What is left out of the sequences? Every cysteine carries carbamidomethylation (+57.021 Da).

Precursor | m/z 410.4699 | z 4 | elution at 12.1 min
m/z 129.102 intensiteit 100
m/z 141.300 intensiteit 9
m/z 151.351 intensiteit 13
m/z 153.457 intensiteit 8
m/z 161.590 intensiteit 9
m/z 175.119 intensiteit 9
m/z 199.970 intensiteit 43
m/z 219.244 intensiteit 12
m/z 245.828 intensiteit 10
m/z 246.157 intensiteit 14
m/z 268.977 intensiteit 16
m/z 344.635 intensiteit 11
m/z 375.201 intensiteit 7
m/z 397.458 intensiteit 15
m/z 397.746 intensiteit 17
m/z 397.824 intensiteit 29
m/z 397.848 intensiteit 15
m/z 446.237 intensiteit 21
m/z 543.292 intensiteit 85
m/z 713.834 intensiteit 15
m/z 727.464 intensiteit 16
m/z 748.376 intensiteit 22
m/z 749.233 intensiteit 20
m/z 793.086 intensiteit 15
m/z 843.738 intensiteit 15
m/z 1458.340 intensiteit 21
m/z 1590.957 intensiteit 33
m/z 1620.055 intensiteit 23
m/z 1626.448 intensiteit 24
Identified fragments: 543.29 y5 | 748.38 b6-H2O | 446.24 y4 | 246.16 y2 | 175.12 y1 | 375.20 y3
Proposed peptide: EKKNEHTTKPAEAR (probable)
Mods: none | Formula: C68H115N23O24 | Calculated mass: 1637.8485 Da | Mass error: +1.2 ppm | Bonds covered: 5 of 13 | Precursor neutral mass: 1637.850 Da | Order not shown by the fragments: E1-K9

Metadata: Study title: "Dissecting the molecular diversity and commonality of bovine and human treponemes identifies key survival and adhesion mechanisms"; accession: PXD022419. Recorded for this sample: organism: Treponema phagedenis; material: cell pellet. Protease for the digest: trypsin. Instrument for these spectra: Q Exactive.